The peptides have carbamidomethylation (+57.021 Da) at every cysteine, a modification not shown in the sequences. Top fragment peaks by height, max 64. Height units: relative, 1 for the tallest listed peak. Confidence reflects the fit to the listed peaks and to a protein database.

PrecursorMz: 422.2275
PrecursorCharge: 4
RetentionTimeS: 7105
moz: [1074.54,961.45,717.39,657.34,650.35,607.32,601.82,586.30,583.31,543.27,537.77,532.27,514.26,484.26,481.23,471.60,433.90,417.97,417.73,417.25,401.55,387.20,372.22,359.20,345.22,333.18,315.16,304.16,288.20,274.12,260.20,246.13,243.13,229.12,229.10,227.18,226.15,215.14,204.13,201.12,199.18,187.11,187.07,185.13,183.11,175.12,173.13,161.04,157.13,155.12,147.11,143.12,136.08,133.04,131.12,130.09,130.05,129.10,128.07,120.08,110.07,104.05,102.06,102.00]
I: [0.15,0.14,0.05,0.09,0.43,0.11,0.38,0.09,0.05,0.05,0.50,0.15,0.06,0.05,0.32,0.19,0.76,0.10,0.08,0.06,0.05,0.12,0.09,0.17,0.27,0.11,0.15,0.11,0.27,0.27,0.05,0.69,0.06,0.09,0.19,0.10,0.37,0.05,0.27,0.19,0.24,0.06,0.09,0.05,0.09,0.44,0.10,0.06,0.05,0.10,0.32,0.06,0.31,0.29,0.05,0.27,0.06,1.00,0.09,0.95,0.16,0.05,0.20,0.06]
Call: CLLPKLDELRDEGK (prob. 0.99)
PTMs: only the fixed ones
Elemental formula: C72H124N20O24S
Intensity explained: 66%
Precursor neutral mass: 1684.881 Da
Marked peaks: 102.06 is Imm-E, 129.10 is y1-H2O, 130.09 is y1-NH3, 133.04 is a1, 147.11 is y1, 187.07 is int EG, 187.11 is y2-NH3, 199.18 is int LL-CO, 201.12 is int LD-CO, 204.13 is y2, 215.14 is int EL-CO, 226.15 is int PK, 227.18 is int LL, 229.12 is int LD, 243.13 is int EL, 246.13 is a2, 274.12 is b2, 315.16 is y3-H2O, 333.18 is y3, 359.20 is y6²⁺, 387.20 is b3, 401.55 is y10³⁺, 417.73 is precursor-H2O⁴⁺, 417.97 is precursor-NH3⁴⁺, 433.90 is y11³⁺, 471.60 is y12³⁺, 481.23 is y8²⁺, 514.26 is int DELR, 537.77 is y9²⁺, 583.31 is int PKLDE, 601.82 is y10²⁺, 650.35 is y11²⁺, 717.39 is y6, 961.45 is y8, 1074.54 is y9

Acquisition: Organism(s): Homo sapiens. Sample conditions: material: colorectal tissue, microdissected cells (FFPE); clinical group: adenoma. Method used for fragmentation: HCD.